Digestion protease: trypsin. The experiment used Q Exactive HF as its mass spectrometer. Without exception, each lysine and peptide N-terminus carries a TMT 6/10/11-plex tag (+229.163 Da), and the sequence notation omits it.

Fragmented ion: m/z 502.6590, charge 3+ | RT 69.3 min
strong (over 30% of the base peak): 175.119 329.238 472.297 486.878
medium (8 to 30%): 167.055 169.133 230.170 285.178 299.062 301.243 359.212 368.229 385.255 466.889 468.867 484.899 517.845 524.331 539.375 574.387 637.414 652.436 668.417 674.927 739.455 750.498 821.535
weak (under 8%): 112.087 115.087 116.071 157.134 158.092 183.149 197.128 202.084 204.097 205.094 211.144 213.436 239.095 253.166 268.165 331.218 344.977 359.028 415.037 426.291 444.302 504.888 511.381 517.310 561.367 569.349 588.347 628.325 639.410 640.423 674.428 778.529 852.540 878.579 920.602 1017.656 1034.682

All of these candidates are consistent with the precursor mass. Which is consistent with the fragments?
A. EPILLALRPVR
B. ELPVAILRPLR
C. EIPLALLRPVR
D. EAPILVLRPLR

(B)

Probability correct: 0.99
Marked peaks:
mz,ion
175.119,y(1)
385.255,y(3)
1034.682,y(9)
517.845,y(9)++
574.387,y(10)++
359.212,b(1)
472.297,b(2)
569.349,b(3)
668.417,b(4)
739.455,b(5)
852.540,b(6)
561.367,b(8)++
158.092,y(1)-NH3
368.229,y(3)-NH3
524.331,y(4)-NH3
637.414,y(5)-NH3
750.498,y(6)-NH3
821.535,y(7)-NH3
920.602,y(8)-NH3
1017.656,y(9)-NH3
331.218,a(1)
444.302,a(2)
640.423,a(4)
169.133,int. PV-CO
183.149,int. LP-CO
197.128,int. PV
211.144,int. LP
268.165,int. PVA
112.087,imm(R-NH3)
230.170,intact tag